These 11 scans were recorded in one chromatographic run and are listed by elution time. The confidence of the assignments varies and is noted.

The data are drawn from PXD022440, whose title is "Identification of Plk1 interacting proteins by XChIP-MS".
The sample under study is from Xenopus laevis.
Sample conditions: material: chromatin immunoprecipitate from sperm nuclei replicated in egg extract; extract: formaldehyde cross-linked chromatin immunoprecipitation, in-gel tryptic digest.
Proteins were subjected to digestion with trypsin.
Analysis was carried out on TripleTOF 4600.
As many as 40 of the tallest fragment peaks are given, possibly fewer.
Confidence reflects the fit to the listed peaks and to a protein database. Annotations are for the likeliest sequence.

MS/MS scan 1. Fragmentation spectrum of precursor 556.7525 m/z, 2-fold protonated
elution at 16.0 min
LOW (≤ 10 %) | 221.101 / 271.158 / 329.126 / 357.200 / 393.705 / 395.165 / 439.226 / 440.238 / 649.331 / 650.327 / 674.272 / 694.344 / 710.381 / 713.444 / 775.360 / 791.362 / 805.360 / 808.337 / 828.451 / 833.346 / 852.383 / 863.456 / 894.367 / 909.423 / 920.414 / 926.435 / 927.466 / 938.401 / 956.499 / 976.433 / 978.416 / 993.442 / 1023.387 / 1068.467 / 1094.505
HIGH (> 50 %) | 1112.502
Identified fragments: 439.23 y3 +TYR, 926.44 y7, 674.27 b6, 938.40 b8 +TY, 909.42 y7-NH3, 329.13 b6-NH3++, 1112.50 precursor
Best hit: GETDRDTYR, probability 0.40; something unlisted, probability 0.60

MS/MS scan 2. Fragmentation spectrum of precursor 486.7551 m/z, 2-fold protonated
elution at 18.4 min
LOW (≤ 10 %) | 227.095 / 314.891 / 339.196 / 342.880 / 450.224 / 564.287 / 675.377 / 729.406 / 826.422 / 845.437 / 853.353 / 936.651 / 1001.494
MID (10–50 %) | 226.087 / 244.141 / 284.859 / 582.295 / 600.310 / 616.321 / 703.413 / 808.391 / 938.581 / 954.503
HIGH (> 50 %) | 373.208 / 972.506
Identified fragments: 373.21 y3 +PEK, 616.32 y5 +KD, 729.41 y6 +L, 600.31 b5, 826.42 y7-NH3, 226.09 b2-H2O, 582.30 b5-H2O, 808.39 b7-H2O, 972.51 precursor
Best hit: ENLKDPEK, probability 0.70; something unlisted, probability 0.30

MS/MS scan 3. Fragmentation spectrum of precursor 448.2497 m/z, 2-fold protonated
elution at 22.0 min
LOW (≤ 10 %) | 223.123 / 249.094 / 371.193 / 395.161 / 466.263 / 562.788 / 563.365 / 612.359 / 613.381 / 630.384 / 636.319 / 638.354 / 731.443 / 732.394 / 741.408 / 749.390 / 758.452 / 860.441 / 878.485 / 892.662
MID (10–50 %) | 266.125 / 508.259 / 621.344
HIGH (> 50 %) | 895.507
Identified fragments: -
Best hit: no peptide assigned

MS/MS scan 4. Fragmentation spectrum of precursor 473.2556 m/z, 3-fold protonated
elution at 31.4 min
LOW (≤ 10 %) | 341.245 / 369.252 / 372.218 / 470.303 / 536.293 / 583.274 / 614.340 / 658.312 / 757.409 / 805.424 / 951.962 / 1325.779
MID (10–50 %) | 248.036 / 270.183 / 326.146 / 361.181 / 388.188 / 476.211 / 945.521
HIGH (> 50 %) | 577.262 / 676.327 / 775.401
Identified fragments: -
Best hit: no peptide assigned
Several fragments fit a peptide of similar m/z: AVVVTDGER, charge 2, m/z 473.25; its peaks: 270.18 b3, 361.18 y3, 369.25 b4, 476.21 y4, 577.26 y5, 676.33 y6

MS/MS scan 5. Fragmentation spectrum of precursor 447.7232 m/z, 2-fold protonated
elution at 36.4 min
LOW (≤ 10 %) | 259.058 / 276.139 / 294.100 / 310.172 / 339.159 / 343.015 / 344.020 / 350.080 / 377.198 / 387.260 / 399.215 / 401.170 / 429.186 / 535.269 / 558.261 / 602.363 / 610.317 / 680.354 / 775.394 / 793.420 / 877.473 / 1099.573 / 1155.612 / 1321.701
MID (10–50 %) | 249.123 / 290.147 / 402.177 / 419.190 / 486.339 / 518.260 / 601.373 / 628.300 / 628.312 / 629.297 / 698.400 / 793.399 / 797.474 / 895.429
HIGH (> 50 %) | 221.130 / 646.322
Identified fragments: 290.15 y2 +DR, 419.19 y3 +E, 518.26 y4 +V, 646.32 y5 +Q, 793.40 y6 +F, 249.12 b2 +TF, 628.30 y5-H2O, 629.30 y5-NH3, 221.13 a2
Best hit: TFQVEDR, probability 0.95
PTMs: none
Backbone bonds with an ion: 5 of 6
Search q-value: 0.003

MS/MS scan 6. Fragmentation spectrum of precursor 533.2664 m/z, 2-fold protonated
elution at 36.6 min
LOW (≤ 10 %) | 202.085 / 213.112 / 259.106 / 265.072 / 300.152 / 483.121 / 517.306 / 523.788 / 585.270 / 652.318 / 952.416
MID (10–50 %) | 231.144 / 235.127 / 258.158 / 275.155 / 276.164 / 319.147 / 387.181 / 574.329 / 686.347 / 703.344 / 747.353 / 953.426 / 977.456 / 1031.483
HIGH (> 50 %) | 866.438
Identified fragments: -
Best hit: not identified

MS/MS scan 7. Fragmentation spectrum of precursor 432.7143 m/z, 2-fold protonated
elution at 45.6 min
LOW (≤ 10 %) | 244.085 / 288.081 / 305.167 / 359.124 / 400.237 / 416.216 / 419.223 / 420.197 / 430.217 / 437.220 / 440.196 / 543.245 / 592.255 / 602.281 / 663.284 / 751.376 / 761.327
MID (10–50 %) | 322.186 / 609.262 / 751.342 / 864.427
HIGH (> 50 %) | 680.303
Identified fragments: -
Best hit: no peptide assigned

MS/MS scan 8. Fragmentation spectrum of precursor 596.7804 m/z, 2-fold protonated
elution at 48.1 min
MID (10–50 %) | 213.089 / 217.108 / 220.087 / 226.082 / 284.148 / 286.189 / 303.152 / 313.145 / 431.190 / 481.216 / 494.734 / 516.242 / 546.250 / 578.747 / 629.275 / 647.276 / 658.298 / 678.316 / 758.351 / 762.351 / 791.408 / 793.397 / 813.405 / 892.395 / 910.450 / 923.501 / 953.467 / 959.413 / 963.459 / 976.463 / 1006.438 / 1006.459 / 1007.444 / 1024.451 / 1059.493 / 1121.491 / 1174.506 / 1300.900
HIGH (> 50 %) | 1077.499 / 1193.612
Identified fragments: 762.35 y7, 1024.45 y9 +DF, 1121.49 y10 +P, 431.19 b4, 1077.50 b10, 313.15 y3-H2O, 892.40 y8-NH3, 1006.44 y9-H2O, 1007.44 y9-NH3, 758.35 b7-NH3, 959.41 b9-NH3, 1059.49 b10-H2O
Best hit: APDFTKDSNTP, probability 0.55; something unlisted, probability 0.45

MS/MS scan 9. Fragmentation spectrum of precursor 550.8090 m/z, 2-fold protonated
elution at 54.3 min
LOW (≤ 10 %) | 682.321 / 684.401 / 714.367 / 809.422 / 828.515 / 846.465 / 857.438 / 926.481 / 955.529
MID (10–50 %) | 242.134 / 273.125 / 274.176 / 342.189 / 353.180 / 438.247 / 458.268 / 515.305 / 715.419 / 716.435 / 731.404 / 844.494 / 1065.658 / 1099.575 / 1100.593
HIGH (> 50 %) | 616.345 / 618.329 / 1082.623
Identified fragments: 618.33 y5, 731.40 y6 +I, 844.49 y7 +L, 926.48 b8, 714.37 y6-NH3, 955.53 y8-NH3, 353.18 b3-NH3, 809.42 b7-H2O
Best hit: QQLINTEVR, probability 0.90
PTMs: none
Backbone bonds with an ion: 4 of 8
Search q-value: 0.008

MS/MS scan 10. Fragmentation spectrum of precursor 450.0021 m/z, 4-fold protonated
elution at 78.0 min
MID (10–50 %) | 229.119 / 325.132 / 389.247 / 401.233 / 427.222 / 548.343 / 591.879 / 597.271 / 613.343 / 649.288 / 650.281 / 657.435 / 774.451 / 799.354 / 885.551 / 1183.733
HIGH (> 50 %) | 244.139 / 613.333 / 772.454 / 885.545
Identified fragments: 657.44 y6, 772.45 y7 +D, 885.55 y8 +L, 799.35 b7, 597.27 b5-H2O
Best hit: NEDKQPSILDALTKPK, probability 0.90
PTMs: none
Backbone bonds with an ion: 4 of 15
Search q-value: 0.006

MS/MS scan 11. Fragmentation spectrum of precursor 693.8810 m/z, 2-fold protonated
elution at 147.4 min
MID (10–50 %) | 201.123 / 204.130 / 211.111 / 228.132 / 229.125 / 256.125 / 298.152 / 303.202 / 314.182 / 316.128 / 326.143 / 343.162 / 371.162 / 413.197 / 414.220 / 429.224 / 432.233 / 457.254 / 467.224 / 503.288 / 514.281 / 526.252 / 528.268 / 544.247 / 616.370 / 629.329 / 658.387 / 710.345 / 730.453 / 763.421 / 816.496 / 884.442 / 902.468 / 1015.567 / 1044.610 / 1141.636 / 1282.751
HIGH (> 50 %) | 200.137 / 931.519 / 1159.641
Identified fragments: -
Best hit: no reliable match